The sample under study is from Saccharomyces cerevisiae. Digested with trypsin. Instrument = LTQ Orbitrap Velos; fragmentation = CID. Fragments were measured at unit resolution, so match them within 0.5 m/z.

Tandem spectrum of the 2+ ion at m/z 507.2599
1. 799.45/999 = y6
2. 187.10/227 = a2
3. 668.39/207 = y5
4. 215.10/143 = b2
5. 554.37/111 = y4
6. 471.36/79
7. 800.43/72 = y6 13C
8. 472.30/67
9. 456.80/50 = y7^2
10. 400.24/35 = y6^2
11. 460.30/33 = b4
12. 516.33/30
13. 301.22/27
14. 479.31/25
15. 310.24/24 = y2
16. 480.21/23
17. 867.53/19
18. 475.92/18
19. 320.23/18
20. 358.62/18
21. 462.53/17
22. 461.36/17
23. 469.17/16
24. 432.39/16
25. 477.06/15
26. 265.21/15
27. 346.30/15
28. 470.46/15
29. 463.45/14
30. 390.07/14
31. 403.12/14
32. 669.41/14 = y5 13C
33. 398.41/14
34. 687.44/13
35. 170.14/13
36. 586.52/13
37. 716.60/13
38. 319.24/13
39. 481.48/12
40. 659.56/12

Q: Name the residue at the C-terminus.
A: Lysine [K].

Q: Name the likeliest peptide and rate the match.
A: TLMNPFYK
Assignment confidence: confident

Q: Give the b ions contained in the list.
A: b2 and b4.

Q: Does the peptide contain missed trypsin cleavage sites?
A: No missed cleavages.

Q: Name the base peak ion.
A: It is y6 at m/z 799.45: the last 6 residues (MNPFYK), charge 1+.

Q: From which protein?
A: Trafficking protein particle complex subunit 20 (TRS20, P38334), residues 144 to 151.